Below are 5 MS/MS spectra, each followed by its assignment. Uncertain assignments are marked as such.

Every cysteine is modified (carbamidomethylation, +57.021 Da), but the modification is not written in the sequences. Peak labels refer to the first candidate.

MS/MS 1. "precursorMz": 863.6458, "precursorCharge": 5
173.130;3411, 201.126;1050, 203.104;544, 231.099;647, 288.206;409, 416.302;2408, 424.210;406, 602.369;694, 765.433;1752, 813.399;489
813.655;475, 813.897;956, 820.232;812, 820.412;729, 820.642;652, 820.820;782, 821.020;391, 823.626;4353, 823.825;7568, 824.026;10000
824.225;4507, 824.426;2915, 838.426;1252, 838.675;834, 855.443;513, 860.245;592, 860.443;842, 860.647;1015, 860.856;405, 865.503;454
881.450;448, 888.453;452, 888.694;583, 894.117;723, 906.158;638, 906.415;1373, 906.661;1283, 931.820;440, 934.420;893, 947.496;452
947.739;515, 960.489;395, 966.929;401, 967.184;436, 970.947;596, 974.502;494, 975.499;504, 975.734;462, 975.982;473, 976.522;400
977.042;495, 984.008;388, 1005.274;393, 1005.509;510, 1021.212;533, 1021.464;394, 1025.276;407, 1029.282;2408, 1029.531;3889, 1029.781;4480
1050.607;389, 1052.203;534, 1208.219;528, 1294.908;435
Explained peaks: 416.302 is y3 +IRK | 602.369 is y5 +AD | 765.433 is y6 +Y | 1050.607 is y9 +SVV | 976.522 is y17++ | 855.443 is y23+++ | 1052.203 is y28+++ | 823.626 is y38^5 | 201.126 is b2 +SL | 1029.531 is b11-H2O | 173.130 is a2 | 860.245 is prec-NH3^5 | 823.825 is y38^5 M+1 | 824.026 is y38^5 M+2 | 824.225 is y38^5 M+3 | 860.443 is prec-NH3^5 M+1 | 860.647 is prec-NH3^5 M+2
Interpretation: SLPSGSHQGPVIYAQLDHSGGHHSDKINKSESVVYADIRK (60%)

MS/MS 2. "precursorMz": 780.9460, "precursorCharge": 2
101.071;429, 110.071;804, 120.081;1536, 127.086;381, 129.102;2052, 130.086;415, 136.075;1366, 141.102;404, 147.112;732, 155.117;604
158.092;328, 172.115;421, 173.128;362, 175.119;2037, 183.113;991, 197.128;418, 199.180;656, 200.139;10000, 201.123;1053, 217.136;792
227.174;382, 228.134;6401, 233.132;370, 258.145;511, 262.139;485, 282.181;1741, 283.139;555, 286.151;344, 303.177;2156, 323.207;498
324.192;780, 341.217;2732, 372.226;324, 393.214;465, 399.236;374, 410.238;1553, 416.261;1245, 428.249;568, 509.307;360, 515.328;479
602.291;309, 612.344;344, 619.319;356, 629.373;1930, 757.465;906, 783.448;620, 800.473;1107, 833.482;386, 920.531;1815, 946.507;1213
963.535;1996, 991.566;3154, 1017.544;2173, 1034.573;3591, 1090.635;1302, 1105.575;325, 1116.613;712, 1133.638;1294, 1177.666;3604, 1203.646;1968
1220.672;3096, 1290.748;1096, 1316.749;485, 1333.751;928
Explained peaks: 175.119 is y1 +R | 303.177 is y3 +GA | 416.261 is y4 +I | 515.328 is y5 +V | 629.373 is y6 +N | 800.473 is y7 +K(+43.01) | 963.535 is y8 +Y | 1034.573 is y9 +A | 1133.638 is y10 +V | 1220.672 is y11 +S | 1333.751 is y12 +L | 228.134 is b2 +NL | 341.217 is b3 +L | 428.249 is b4 +S | 158.092 is y1-NH3 | 286.151 is y3-NH3 | 399.236 is y4-NH3 | 612.344 is y6-NH3 | 783.448 is y7-NH3 | 946.507 is y8-NH3 | 1017.544 is y9-NH3 | 1116.613 is y10-NH3 | 1203.646 is y11-NH3 | 323.207 is b3-H2O | 324.192 is b3-NH3 | 410.238 is b4-H2O | 509.307 is b5-H2O | 200.139 is a2 | 173.128 is int(LS-CO) | 183.113 is int(LS-H2O) | 199.180 is int(LL-CO) | 201.123 is int(LS) | 227.174 is int(LL) | 258.145 is int(SVA) | 136.075 is immonium Y
Interpretation: NLLSVAYK(+43.01)NVIGAR (99%)
Cleavages seen: 11 of 13

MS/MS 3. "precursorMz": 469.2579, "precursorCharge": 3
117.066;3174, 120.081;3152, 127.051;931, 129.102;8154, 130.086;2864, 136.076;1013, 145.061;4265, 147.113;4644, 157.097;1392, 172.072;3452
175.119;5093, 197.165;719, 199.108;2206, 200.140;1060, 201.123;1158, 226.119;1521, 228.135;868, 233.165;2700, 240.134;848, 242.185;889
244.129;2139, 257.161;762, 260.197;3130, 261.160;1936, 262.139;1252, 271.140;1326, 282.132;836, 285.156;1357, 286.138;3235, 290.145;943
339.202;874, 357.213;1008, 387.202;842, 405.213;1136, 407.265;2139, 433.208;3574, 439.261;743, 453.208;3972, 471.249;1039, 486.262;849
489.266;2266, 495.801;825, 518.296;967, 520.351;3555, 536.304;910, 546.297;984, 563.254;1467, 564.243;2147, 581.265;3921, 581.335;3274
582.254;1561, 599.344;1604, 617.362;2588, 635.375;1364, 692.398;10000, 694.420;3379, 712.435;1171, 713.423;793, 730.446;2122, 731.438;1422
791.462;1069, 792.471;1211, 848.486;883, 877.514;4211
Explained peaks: 147.113 is y1 +K | 262.139 is y2 +D | 489.266 is y4 +NL | 617.362 is y5 +K | 730.446 is y6 +I | 877.514 is y7 +F | 439.261 is y7++ | 495.801 is y8++ +I | 145.061 is b2 +SG | 244.129 is b3 +V | 129.102 is y1-H2O | 130.086 is y1-NH3 | 357.213 is y3-H2O | 712.435 is y6-H2O | 713.423 is y6-NH3 | 127.051 is b2-H2O | 226.119 is b3-H2O | 117.066 is a2 | 286.138 is int(GN(+0.98)I) | 433.208 is int(GN(+0.98)IF) | 120.081 is immonium F
Interpretation: SGVGN(+0.98)IFIKNLDK (60%); else SGVGNIFIKNLDK via the M+1 peak (40%)
A deamidated peptide is hard to tell from a heavier isotope of the unmodified one.

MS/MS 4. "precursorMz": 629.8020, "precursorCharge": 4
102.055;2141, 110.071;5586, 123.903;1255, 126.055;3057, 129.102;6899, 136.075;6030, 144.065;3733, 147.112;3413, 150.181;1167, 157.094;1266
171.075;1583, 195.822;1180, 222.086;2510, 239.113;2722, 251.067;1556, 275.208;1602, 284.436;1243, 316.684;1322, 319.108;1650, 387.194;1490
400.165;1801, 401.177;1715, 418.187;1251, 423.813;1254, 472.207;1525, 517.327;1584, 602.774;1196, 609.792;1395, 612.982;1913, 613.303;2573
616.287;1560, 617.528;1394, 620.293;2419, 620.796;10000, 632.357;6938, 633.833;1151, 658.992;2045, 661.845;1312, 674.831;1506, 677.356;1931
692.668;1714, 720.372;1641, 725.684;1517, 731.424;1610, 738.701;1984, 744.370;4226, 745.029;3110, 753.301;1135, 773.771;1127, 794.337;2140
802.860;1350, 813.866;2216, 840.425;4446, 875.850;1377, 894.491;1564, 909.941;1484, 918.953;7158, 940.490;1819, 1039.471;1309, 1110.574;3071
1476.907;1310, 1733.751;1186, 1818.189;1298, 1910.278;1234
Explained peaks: 147.112 is y1 +K | 275.208 is y2 +K | 517.327 is y4 +EI | 632.357 is y5 +D | 316.684 is y5++ | 731.424 is y6 +V | 894.491 is y7 +Y | 1110.574 is y9 +TD | 674.831 is y11++ +HT | 918.953 is y15++ | 612.982 is y15+++ | 744.370 is y19+++ | 129.102 is y1-H2O | 909.941 is y15-H2O++ | 802.860 is b14-H2O++ | 144.065 is a1 | 102.055 is immonium E | 110.071 is immonium H | 136.075 is immonium Y
Interpretation: (+42.01)-ENGVTHPIDYHTTDYVDEIKK (99%)
Cleavages seen: 10 of 20

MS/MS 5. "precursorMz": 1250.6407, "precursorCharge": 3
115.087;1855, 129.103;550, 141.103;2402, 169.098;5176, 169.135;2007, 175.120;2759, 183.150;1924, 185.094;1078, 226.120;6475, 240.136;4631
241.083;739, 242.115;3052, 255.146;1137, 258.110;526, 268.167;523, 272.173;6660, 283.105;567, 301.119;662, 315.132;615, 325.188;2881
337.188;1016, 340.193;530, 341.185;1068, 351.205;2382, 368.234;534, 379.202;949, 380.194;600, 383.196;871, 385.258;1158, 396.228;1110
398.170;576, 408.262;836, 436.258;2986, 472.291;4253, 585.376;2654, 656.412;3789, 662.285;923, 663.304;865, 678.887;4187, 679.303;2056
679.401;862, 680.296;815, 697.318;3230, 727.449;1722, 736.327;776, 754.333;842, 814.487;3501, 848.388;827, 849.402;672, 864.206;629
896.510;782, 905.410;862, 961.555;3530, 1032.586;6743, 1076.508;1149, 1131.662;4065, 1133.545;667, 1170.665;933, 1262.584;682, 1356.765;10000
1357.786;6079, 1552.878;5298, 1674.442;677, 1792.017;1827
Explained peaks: 175.120 is y1 +R | 272.173 is y2 +P | 385.258 is y3 +L | 472.291 is y4 +S | 585.376 is y5 +L | 656.412 is y6 +A | 727.449 is y7 +A | 814.487 is y8 +S | 961.555 is y9 +F | 1032.586 is y10 +A | 1131.662 is y11 +V | 1356.765 is y13 +PQ | 678.887 is y13++ | 1552.878 is y15 +PV | 1792.017 is y18 +PAA | 896.510 is y18++ | 301.119 is b3 +DGQ | 697.318 is b7 | 754.333 is b8 +G | 255.146 is y2-NH3 | 368.234 is y3-NH3 | 283.105 is b3-H2O | 679.303 is b7-H2O | 680.296 is b7-NH3 | 736.327 is b8-H2O | 141.103 is int(AP-CO) | 169.098 is int(AP) | 226.120 is int(PQ) | 240.136 is int(APA) | 258.110 is int(QE) | 268.167 is int(GPI) | 315.132 is int(GQE) | 325.188 is int(VPQ) | 337.188 is int(PAAP) | 380.194 is int(PGPQ) | 396.228 is int(PQVA) | 436.258 is int(PAAPV)
Interpretation: DGQEGPIGPPGPQGEQGVEGAPAAPVPQVAFSAALSLPR via the M+1 peak (85%)
Cleavages seen: 17 of 38

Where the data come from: Sample species: Homo sapiens. Protein digestion was performed with trypsin. Peptide fragmentation: HCD.